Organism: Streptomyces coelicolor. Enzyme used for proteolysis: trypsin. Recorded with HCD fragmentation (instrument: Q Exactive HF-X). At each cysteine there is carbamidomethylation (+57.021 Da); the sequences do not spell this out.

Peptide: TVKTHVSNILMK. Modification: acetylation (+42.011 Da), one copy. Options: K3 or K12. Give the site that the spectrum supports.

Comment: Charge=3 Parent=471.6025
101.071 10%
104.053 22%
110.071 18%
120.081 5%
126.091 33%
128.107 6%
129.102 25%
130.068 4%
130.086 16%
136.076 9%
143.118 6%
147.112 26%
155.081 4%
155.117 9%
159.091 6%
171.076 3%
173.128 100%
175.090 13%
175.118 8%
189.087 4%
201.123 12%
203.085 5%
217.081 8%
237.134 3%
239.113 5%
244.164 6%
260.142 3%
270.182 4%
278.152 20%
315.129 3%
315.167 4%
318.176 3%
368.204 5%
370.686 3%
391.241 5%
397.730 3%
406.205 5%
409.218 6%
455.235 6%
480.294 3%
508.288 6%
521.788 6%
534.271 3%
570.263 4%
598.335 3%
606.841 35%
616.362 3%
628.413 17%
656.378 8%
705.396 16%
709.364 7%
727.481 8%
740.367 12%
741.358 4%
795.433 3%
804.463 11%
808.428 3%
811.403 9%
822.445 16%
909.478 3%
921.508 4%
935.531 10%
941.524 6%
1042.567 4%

The modification is on K3: TVK(+42.01)THVSNILMK. Localization to K3 is in line with y1 at 147.112, y2 at 278.152 and y6 at 705.396; localization to K12 is not.

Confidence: 99%
Marked peaks: 147.112 [y1], 278.152 [y2], 391.241 [y3], 705.396 [y6], 804.463 [y7], 941.524 [y8], 1042.567 [y9], 521.788 [y9++], 606.841 [y10++], 656.378 [y11++], 201.123 [b2], 795.433 [b7], 909.478 [b8], 129.102 [y1-H2O], 130.086 [y1-NH3], 260.142 [y2-H2O], 173.128 [a2], 237.134 [internal-HV], 239.113 [internal-TH], 270.182 [internal-VK(+42.01)], 315.167 [internal-SNI], 409.218 [internal-K(+42.01)TH], 508.288 [internal-VK(+42.01)TH], 104.053 [immonium M], 110.071 [immonium H], 126.091 [immonium K(ac)-NH3], 143.118 [immonium K(ac)]